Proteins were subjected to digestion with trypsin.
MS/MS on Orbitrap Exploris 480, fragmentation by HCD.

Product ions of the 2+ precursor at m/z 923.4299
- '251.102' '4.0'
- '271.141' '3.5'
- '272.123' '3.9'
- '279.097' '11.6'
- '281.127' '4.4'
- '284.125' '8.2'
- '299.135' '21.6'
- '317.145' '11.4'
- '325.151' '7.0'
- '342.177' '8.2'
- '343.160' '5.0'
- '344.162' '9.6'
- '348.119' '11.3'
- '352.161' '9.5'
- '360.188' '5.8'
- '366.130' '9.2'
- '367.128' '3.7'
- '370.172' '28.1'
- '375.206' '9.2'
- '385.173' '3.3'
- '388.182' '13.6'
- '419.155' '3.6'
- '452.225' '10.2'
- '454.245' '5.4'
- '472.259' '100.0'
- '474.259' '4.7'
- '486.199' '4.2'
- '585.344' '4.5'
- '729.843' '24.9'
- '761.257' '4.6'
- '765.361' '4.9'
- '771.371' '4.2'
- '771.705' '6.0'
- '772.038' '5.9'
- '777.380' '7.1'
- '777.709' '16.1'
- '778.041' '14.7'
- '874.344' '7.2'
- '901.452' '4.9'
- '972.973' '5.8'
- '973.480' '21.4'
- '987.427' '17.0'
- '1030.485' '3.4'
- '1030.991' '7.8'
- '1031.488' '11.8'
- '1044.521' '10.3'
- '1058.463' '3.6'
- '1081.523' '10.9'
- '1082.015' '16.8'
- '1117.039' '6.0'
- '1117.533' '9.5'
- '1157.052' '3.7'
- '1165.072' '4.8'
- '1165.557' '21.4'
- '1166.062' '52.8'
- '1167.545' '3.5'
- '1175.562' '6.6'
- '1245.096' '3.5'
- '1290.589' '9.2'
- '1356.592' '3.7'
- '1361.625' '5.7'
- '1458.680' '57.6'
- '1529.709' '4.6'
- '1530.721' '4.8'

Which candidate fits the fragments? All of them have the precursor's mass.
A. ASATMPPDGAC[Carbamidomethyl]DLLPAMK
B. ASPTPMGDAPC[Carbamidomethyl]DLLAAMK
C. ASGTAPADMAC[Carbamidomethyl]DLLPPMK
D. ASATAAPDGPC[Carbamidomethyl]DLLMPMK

ASGTAPADMAC[Carbamidomethyl]DLLPPMK, candidate C. The b and y ions that match come to 0 for A, 0 for B, 14 for C and 1 for D.

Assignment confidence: 99%
Labelled peaks: y(3) 375.206, y(4) 472.259, y(5) 585.344, y(8) 973.480, y(9) 1044.521, y(10) 1175.562, y(11) 1290.589, y(12) 1361.625, y(13) 1458.680, y(13) 2+ 729.843, y(14) 1529.709, y(14) 2+ 765.361, b(4) 317.145, b(5) 388.182, y(4)-H2O 454.245, b(4)-H2O 299.135, b(5)-H2O 370.172, b(14)-H2O 1356.592, a(5) 360.188, internal-PAD 284.125, internal-PADMA 486.199, y(14) isotope 1530.721